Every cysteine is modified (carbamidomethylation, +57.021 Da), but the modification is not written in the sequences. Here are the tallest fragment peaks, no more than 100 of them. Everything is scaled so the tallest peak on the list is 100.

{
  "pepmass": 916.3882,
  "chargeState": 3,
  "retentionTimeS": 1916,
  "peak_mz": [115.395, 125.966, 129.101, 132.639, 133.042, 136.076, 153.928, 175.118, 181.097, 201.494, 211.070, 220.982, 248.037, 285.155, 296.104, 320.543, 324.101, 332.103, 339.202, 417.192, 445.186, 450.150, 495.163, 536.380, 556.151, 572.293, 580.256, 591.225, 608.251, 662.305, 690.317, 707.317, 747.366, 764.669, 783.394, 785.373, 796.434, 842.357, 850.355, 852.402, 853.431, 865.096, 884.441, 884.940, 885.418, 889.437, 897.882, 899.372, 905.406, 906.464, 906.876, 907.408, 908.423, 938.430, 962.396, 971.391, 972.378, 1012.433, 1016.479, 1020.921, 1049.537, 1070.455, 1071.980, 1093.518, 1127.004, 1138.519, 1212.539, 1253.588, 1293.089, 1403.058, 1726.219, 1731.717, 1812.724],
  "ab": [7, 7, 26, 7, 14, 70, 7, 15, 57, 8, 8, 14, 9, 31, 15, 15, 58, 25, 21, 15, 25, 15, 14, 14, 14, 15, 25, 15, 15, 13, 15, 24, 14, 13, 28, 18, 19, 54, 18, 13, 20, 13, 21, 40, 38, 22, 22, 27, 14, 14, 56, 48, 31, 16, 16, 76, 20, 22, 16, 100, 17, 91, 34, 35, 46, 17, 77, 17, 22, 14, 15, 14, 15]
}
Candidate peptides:
- YCGNLVVEEGEECDCGTIRQCAK, probability 90%
Calculated mass: 2746.1455 Da
Error: -1.0 ppm
Matched intensity: 51%
Bond coverage: 8 of 22
Measured neutral mass: 2746.143 Da
Residues whose order the peaks leave open: Y1-C2, G3-N4, G10-D14, C15-K23
Explained peaks: y1-H2O = 129.101, imm. C(cam) = 133.042, imm. Y = 136.076, GNL internal = 285.155, a2 = 296.104, b2 = 324.101, CGN internal = 332.103, CGNL internal = 445.186, b4 = 495.163, a5 = 580.256, b5-NH3 = 591.225, b5 = 608.251, b6 = 707.317, y14²⁺ = 842.357, y15-H2O²⁺ = 897.882, y15²⁺ = 906.876, y16-H2O²⁺ = 962.396, y16²⁺ = 971.391, y17²⁺ = 1020.921, y18²⁺ = 1070.455, y9 = 1093.518, y19²⁺ = 1127.004, y21²⁺ = 1212.539, y15 = 1812.724

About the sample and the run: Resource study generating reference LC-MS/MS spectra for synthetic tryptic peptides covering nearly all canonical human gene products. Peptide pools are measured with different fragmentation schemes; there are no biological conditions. Conditions of this sample: run type: standard. Peptides were fragmented with HCD. No biological sample was used; the peptides were synthesised.